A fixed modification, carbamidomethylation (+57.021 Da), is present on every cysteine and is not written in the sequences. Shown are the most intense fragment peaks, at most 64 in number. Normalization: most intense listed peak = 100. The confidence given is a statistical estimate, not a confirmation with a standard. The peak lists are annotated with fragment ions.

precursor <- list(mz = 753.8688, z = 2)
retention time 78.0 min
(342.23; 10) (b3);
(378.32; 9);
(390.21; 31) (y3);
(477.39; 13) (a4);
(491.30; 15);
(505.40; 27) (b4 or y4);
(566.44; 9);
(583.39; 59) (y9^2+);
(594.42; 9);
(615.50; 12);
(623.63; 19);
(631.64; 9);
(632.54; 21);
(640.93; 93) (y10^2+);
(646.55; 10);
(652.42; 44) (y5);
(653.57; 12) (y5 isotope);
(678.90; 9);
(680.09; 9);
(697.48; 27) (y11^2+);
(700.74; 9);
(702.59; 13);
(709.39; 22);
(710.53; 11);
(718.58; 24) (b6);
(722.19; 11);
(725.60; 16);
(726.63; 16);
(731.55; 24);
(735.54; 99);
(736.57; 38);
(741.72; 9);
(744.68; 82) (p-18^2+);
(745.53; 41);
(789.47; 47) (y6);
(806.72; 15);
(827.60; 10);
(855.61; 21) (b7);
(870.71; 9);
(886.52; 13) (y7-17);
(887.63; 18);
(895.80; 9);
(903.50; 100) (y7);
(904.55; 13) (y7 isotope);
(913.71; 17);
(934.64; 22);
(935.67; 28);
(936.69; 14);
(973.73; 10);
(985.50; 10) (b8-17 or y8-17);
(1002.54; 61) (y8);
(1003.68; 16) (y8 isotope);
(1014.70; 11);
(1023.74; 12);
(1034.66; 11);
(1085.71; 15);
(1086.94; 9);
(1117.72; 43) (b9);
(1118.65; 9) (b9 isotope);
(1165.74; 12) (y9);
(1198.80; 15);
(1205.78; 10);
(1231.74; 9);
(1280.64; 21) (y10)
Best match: ILDYVNHFDSQR (0.99)
Mods: none
Molecular formula: C67H99N19O21
Error: -2.2 ppm
Source protein: Glycosyl transferase, group 1 family protein (NWMN_0527, A0A0H3KB58)
Position in protein: 121-132
Species: Staphylococcus aureus
Neutral mass: 1505.723 Da

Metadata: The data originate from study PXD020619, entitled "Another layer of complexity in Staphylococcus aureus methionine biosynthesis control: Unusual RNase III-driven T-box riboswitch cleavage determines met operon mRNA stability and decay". The sample derives from Staphylococcus aureus subsp. aureus str. Newman. Digested with trypsin. Which fragmentation method? CID. Fragment masses are of low resolution, good to about 0.5 m/z.